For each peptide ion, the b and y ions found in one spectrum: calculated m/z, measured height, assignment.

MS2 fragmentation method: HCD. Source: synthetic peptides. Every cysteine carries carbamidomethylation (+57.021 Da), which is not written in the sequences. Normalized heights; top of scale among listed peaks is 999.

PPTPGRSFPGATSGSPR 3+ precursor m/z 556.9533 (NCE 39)
1063.5167=140 "y11"
976.4847=60 "y10"
840.4363=80 "b8"
829.4163=260 "y9"
786.3999=779 "y16²⁺"
737.8735=230 "y15²⁺"
732.3635=150 "y8"
699.3441=70 "b15²⁺"
693.3679=90 "b7"
687.3497=999 "y14²⁺"
675.3420=80 "y7"
638.8233=40 "y13²⁺"
610.3126=60 "y12²⁺"
604.3049=110 "y6"
533.2775=110 "b11²⁺"
503.2572=160 "y5"
469.2481=170 "b9²⁺"
416.2252=110 "y4"
393.2133=50 "b4"
296.1605=80 "b3"
272.1717=170 "y2"
252.1323=40 "y5²⁺"
195.1128=80 "b2"
175.1190=549 "y1"

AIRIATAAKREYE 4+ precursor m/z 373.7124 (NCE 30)
866.4366=170 "y7"
795.3995=559 "y6"
724.3624=420 "y5"
697.4355=120 "b7"
626.3984=190 "b6"
596.2675=290 "y4"
576.3064=60 "y10²⁺"
525.3508=110 "b5"
519.7643=210 "y9²⁺"
484.2458=430 "y8²⁺"
474.2684=999 "y12³⁺"
454.3136=300 "b4"
436.5737=679 "y11³⁺"
433.7220=410 "y7²⁺"
398.2034=430 "y6²⁺"
362.6848=110 "y5²⁺"
341.2296=599 "b3"
311.1237=90 "y2"
185.1284=340 "b2"
171.1184=90 "b3²⁺"
148.0604=350 "y1"

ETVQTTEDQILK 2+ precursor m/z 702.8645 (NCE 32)
1174.6313=100 "y10"
1075.5630=370 "y9"
947.5044=999 "y8"
846.4567=500 "y7"
745.4091=260 "y6"
660.3199=40 "b6"
616.3665=230 "y5"
559.2722=50 "b5"
501.3395=190 "y4"
474.2558=20 "y8²⁺"
458.2245=50 "b4"
423.7320=30 "y7²⁺"
373.2809=150 "y3"
330.1660=30 "b3"
260.1969=280 "y2"
231.0975=360 "b2"
147.1128=270 "y1"

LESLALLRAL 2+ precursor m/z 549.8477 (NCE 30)
985.6041=120 "y9"
967.5935=40 "b9"
896.5564=30 "b8"
856.5615=999 "y8"
769.5294=160 "y7"
656.4454=659 "y6"
627.3712=10 "b6"
585.4083=370 "y5"
514.2871=30 "b5"
484.3004=10 "b9²⁺"
472.3242=260 "y4"
448.7818=10 "b8²⁺"
443.2500=20 "b4"
359.2401=110 "y3"
330.1660=200 "b3"
243.1339=490 "b2"
203.1390=30 "y2"
132.1019=10 "y1"

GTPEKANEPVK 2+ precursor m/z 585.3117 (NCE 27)
1023.5106=40 "b10"
1011.5469=110 "y9"
914.4942=30 "y8"
827.3893=50 "b8"
785.4516=50 "y7"
657.3566=70 "y6"
586.3195=20 "y5"
506.2771=999 "y9²⁺"
343.2340=90 "y3"
246.1812=10 "y2"
159.0764=50 "b2"
147.1128=60 "y1"

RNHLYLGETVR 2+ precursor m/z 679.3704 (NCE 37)
1201.6324=110 "y10"
1183.6218=70 "b10"
1087.5895=290 "y9"
983.5057=220 "b8"
950.5306=280 "y8"
837.4465=390 "y7"
684.3576=270 "b5"
561.2991=90 "y5"
542.7803=110 "b9²⁺"
521.2943=100 "b4"
492.2565=90 "b8²⁺"
427.7352=80 "b7²⁺"
408.2102=80 "b3"
375.2350=250 "y3"
342.6824=110 "b5²⁺"
274.1874=60 "y2"
175.1190=999 "y1"